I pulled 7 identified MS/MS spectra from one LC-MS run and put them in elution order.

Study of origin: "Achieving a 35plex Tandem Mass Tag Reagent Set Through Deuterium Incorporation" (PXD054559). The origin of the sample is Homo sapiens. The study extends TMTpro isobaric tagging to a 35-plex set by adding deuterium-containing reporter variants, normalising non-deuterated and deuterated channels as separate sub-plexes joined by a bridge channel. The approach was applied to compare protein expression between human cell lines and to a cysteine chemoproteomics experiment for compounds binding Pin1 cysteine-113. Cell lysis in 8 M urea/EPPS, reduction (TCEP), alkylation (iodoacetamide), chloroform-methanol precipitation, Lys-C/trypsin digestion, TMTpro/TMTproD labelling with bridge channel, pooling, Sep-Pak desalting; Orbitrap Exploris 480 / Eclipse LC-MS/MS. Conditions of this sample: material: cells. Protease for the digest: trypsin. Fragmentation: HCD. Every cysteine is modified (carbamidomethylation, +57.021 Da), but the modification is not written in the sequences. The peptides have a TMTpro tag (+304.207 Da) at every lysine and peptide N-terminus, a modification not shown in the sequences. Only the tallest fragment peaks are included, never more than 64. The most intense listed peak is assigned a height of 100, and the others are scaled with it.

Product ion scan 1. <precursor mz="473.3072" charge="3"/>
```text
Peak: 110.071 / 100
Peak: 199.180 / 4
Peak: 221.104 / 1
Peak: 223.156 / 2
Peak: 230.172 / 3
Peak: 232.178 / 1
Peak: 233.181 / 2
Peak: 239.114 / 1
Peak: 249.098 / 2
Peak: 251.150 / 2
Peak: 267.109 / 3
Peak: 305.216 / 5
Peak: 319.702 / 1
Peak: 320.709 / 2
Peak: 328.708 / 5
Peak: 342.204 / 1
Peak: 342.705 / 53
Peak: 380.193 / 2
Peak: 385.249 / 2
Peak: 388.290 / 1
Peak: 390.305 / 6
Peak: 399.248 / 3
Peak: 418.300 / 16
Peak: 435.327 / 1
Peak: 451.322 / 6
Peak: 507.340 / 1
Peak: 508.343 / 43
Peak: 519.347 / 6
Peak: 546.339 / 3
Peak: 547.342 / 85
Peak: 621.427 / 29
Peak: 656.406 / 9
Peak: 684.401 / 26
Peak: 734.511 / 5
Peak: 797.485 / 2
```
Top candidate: IEHLIGK
Probability: 99%
Interpreted peaks:
m/z 451.32: y1
m/z 508.34: y2
m/z 621.43: y3
m/z 734.51: y4
m/z 418.30: b1
m/z 547.34: b2
m/z 684.40: b3
m/z 342.71: b3(2+)
m/z 797.49: b4
m/z 399.25: b4(2+)
m/z 390.31: a1
m/z 519.35: a2
m/z 656.41: a3
m/z 223.16: int HL-28
m/z 239.11: int EH-28
m/z 249.10: int EH-18
m/z 251.15: int HL
m/z 267.11: int EH
m/z 380.19: int EHL
m/z 110.07: immonium H
m/z 305.22: tag ion

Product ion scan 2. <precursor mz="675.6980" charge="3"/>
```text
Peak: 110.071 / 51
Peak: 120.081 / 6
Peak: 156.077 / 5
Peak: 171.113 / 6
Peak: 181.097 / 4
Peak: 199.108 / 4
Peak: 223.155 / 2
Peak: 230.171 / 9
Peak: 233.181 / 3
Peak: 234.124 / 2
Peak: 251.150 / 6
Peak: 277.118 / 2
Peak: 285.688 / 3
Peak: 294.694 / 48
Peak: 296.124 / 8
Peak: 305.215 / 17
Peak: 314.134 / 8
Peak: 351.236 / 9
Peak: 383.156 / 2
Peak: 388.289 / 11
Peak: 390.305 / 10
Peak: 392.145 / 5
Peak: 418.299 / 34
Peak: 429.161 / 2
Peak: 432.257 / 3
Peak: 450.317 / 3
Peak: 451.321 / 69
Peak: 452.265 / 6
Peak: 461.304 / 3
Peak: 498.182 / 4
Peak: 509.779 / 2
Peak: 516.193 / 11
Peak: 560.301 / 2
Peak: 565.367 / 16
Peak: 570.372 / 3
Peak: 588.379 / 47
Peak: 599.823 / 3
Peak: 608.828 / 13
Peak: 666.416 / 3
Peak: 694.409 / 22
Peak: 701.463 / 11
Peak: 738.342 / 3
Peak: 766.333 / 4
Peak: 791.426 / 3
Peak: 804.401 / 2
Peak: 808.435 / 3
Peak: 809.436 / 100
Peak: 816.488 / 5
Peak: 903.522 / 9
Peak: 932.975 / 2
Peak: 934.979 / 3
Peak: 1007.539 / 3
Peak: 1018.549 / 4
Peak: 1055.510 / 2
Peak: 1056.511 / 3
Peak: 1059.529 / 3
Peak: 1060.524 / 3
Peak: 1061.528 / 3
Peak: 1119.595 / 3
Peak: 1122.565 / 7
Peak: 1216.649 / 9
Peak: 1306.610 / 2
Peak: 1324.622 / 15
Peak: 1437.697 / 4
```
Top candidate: IFEDPTDSDLHK
Probability: 99%
Interpreted peaks:
m/z 451.32: y1
m/z 588.38: y2
m/z 294.69: y2(2+)
m/z 701.46: y3
m/z 351.24: y3(2+)
m/z 816.49: y4
m/z 903.52: y5
m/z 452.27: y5(2+)
m/z 1018.55: y6
m/z 509.78: y6(2+)
m/z 1119.60: y7
m/z 560.30: y7(2+)
m/z 1216.65: y8
m/z 608.83: y8(2+)
m/z 804.40: y11(2+)
m/z 418.30: b1
m/z 565.37: b2
m/z 694.41: b3
m/z 809.44: b4
m/z 1007.54: b6
m/z 1122.57: b7
m/z 1324.62: b9
m/z 1437.70: b10
m/z 570.37: y2-18
m/z 599.82: y8-18(2+)
m/z 791.43: b4-18
m/z 1306.61: b9-18
m/z 390.31: a1
m/z 666.42: a3
m/z 171.11: int PT-28
m/z 181.10: int PT-18
m/z 199.11: int PT
m/z 223.16: int LH-28
m/z 251.15: int LH
m/z 277.12: int FE
m/z 296.12: int DPT-18
m/z 314.13: int DPT
m/z 392.15: int FED
m/z 429.16: int DPTD
m/z 516.19: int PTDSD
m/z 110.07: immonium H
m/z 120.08: immonium F
m/z 305.22: tag ion

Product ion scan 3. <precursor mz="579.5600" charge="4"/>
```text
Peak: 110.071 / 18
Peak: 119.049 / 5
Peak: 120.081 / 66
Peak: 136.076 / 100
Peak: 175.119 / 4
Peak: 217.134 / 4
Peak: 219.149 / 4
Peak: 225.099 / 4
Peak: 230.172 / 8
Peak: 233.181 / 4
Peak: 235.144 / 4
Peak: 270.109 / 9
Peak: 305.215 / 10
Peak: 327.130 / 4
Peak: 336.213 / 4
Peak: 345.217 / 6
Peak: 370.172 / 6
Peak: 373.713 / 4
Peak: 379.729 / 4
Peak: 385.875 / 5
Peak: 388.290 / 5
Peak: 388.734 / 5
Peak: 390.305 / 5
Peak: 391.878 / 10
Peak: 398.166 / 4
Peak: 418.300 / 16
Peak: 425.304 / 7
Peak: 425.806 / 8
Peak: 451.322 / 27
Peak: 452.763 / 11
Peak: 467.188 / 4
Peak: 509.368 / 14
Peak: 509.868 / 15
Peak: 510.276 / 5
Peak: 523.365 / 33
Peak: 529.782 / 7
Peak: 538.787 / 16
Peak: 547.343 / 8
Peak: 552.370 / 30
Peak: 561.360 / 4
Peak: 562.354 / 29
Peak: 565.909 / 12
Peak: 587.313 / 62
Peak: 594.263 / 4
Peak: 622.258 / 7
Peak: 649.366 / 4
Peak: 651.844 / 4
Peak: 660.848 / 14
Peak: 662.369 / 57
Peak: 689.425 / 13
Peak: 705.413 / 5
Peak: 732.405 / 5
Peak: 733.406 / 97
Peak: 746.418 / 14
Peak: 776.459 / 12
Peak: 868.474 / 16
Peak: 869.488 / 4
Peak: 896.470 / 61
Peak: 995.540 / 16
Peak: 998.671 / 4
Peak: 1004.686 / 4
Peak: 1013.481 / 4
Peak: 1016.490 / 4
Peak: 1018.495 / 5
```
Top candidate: LEDAYVFPGDGASHTK
Probability: 99%
Interpreted peaks:
m/z 451.32: y1
m/z 552.37: y2
m/z 689.43: y3
m/z 345.22: y3(2+)
m/z 776.46: y4
m/z 388.73: y4(2+)
m/z 452.76: y6(2+)
m/z 510.28: y7(2+)
m/z 538.79: y8(2+)
m/z 587.31: y9(2+)
m/z 391.88: y9(3+)
m/z 660.85: y10(2+)
m/z 418.30: b1
m/z 547.34: b2
m/z 662.37: b3
m/z 733.41: b4
m/z 896.47: b5
m/z 995.54: b6
m/z 336.21: y3-18(2+)
m/z 379.73: y4-18(2+)
m/z 529.78: y8-18(2+)
m/z 651.84: y10-18(2+)
m/z 390.31: a1
m/z 705.41: a4
m/z 868.47: a5
m/z 225.10: int SH
m/z 270.11: int PGD
m/z 327.13: int PGDG
m/z 398.17: int PGDGA
m/z 110.07: immonium H
m/z 120.08: immonium F
m/z 136.08: immonium Y
m/z 305.22: tag ion

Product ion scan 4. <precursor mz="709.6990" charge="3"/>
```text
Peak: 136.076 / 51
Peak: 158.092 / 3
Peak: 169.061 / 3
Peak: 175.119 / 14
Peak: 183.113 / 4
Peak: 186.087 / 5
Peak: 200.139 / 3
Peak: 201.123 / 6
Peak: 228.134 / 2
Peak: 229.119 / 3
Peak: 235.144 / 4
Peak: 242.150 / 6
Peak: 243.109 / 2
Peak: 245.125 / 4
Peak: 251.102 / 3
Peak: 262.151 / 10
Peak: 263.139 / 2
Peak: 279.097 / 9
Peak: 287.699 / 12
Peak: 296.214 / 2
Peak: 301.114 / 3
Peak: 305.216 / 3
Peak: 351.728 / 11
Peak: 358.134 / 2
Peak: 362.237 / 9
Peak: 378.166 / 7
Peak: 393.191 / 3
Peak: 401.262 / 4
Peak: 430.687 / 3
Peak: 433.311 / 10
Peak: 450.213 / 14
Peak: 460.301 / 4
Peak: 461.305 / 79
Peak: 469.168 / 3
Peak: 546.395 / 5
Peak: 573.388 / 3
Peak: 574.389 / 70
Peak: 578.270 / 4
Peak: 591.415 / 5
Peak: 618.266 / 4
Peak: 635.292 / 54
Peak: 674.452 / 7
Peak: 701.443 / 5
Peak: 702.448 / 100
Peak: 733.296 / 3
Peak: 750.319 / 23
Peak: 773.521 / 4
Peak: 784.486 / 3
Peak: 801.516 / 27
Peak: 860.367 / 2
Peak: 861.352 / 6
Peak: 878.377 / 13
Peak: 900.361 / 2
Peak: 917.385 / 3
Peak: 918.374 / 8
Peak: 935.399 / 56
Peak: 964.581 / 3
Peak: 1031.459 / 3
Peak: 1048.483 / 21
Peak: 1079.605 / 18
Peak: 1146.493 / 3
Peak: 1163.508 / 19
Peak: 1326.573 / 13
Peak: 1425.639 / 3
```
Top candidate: GVIQVYDLGQDGQGMSR
Probability: 99%
Interpreted peaks:
m/z 175.12: y1
m/z 262.15: y2
m/z 393.19: y3
m/z 450.21: y4
m/z 578.27: y5
m/z 635.29: y6
m/z 750.32: y7
m/z 878.38: y8
m/z 935.40: y9
m/z 1048.48: y10
m/z 1163.51: y11
m/z 1326.57: y12
m/z 1425.64: y13
m/z 362.24: b1
m/z 461.31: b2
m/z 574.39: b3
m/z 702.45: b4
m/z 801.52: b5
m/z 964.58: b6
m/z 1079.61: b7
m/z 158.09: y1-17
m/z 245.13: y2-17
m/z 618.27: y6-17
m/z 733.30: y7-17
m/z 860.37: y8-18
m/z 861.35: y8-17
m/z 430.69: y8-18(2+)
m/z 917.39: y9-18
m/z 918.37: y9-17
m/z 1031.46: y10-17
m/z 1146.49: y11-17
m/z 784.49: b5-17
m/z 433.31: a2
m/z 546.40: a3
m/z 674.45: a4
m/z 773.52: a5
m/z 186.09: int GQ
m/z 200.14: int QV-28
m/z 201.12: int DL-28
m/z 228.13: int QV
m/z 229.12: int DL
m/z 235.14: int VY-28
m/z 242.15: int IQ
m/z 243.11: int GQG
m/z 251.10: int YD-28
m/z 263.14: int VY
m/z 279.10: int YD
m/z 301.11: int GQD
m/z 358.13: int GQDG
m/z 378.17: int VYD
m/z 136.08: immonium Y
m/z 305.22: tag ion

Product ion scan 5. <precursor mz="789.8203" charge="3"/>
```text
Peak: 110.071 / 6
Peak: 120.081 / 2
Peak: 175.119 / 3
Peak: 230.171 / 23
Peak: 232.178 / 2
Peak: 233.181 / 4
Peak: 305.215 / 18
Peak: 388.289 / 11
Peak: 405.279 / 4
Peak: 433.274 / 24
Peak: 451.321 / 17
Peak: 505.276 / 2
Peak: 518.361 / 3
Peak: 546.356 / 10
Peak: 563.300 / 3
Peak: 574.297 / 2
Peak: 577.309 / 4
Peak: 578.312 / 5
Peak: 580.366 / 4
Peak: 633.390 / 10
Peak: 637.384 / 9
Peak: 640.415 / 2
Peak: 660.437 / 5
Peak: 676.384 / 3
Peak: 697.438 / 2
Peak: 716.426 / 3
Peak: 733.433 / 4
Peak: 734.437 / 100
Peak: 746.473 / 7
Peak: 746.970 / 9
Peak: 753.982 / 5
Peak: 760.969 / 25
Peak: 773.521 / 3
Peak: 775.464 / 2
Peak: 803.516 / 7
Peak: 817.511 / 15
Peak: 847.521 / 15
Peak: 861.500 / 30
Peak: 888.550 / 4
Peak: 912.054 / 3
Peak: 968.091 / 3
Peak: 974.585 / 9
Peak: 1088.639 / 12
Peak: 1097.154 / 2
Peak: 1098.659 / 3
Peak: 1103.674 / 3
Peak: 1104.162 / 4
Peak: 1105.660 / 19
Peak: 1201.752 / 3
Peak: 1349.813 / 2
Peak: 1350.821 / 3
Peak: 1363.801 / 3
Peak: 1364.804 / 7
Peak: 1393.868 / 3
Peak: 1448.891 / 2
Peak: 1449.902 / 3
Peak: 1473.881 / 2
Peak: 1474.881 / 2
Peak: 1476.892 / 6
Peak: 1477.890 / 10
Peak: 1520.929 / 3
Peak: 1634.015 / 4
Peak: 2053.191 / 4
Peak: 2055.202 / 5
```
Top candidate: QLSLDINKLPGEK
Probability: 99%
Interpreted peaks:
m/z 451.32: y1
m/z 580.37: y2
m/z 637.38: y3
m/z 734.44: y4
m/z 847.52: y5
m/z 640.42: y6(2+)
m/z 1393.87: y7
m/z 697.44: y7(2+)
m/z 753.98: y8(2+)
m/z 968.09: y12(2+)
m/z 433.27: b1
m/z 546.36: b2
m/z 633.39: b3
m/z 746.47: b4
m/z 861.50: b5
m/z 974.59: b6
m/z 1520.93: b8
m/z 760.97: b8(2+)
m/z 1634.02: b9
m/z 817.51: b9(2+)
m/z 716.43: y4-18
m/z 405.28: a1
m/z 518.36: a2
m/z 660.44: int INK
m/z 773.52: int INKL
m/z 775.46: int DINK
m/z 305.22: tag ion

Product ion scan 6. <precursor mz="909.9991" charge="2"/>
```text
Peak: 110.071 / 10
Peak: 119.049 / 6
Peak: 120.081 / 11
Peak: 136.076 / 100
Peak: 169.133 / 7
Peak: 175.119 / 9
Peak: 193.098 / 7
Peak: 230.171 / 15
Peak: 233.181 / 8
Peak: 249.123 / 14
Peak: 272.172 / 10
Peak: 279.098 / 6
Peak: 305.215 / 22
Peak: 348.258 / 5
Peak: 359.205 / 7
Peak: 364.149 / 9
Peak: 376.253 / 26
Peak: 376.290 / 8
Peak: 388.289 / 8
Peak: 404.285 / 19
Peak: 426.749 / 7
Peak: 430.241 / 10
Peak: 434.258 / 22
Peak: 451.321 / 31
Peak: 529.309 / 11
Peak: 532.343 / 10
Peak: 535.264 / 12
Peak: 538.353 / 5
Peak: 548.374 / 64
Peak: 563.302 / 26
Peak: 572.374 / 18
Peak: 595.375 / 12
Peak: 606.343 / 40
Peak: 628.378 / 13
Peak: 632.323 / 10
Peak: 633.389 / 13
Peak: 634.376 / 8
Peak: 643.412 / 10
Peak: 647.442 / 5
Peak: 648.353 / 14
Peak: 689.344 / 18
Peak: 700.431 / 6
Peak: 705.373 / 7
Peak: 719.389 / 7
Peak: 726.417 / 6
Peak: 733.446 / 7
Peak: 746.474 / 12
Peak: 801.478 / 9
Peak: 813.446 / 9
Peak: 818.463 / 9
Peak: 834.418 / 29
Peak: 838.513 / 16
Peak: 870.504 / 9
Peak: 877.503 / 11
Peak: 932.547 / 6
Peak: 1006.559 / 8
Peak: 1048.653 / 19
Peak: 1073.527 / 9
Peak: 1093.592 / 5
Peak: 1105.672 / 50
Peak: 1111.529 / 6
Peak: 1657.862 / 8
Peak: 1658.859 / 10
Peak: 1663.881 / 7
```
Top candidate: VQTIMESMGSK
Probability: 99%
Interpreted peaks:
m/z 451.32: y1
m/z 538.35: y2
m/z 595.38: y3
m/z 726.42: y4
m/z 813.45: y5
m/z 1073.53: y7
m/z 404.29: b1
m/z 532.34: b2
m/z 633.39: b3
m/z 746.47: b4
m/z 1006.56: b6
m/z 1093.59: b7
m/z 376.29: a1
m/z 305.22: tag ion

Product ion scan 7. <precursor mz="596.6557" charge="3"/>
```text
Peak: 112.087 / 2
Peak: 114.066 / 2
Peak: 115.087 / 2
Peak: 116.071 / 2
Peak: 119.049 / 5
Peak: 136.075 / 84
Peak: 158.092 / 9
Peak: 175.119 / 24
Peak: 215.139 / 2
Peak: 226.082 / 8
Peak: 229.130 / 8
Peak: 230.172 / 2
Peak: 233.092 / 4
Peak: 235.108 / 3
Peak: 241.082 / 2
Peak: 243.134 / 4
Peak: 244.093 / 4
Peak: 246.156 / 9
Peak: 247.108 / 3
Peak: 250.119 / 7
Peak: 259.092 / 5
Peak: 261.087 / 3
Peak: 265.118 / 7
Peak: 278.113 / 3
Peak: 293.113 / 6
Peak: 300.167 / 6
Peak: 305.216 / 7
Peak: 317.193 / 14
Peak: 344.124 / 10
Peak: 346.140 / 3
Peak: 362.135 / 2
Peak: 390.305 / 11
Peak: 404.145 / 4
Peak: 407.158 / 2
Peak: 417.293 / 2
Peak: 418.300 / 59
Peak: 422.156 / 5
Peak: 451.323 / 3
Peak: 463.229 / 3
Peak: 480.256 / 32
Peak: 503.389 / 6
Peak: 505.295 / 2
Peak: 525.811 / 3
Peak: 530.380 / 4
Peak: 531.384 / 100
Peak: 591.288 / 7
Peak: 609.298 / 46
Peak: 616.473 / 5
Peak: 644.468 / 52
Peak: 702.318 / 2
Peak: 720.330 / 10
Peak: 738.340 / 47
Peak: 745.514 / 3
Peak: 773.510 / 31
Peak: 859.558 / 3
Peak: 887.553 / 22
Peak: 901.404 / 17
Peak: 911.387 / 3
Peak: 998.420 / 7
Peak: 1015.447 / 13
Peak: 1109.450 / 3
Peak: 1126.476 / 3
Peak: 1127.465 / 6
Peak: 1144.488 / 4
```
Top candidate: LLLENYEEYAAR
Probability: 99%
Interpreted peaks:
m/z 175.12: y1
m/z 246.16: y2
m/z 317.19: y3
m/z 480.26: y4
m/z 609.30: y5
m/z 738.34: y6
m/z 901.40: y7
m/z 1015.45: y8
m/z 1144.49: y9
m/z 418.30: b1
m/z 531.38: b2
m/z 644.47: b3
m/z 773.51: b4
m/z 887.55: b5
m/z 158.09: y1-17
m/z 229.13: y2-17
m/z 300.17: y3-17
m/z 463.23: y4-17
m/z 591.29: y5-18
m/z 720.33: y6-18
m/z 998.42: y8-17
m/z 1126.48: y9-18
m/z 1127.47: y9-17
m/z 390.31: a1
m/z 503.39: a2
m/z 616.47: a3
m/z 745.51: a4
m/z 859.56: a5
m/z 215.14: int LE-28
m/z 226.08: int EN-18
m/z 235.11: int YA
m/z 241.08: int EE-18
m/z 243.13: int LE
m/z 244.09: int EN
m/z 250.12: int NY-28
m/z 259.09: int EE
m/z 265.12: int YE-28
m/z 278.11: int NY
m/z 293.11: int YE
m/z 404.15: int YEE-18
m/z 407.16: int ENY
m/z 422.16: int YEE
m/z 112.09: immonium R-17
m/z 136.08: immonium Y
m/z 305.22: tag ion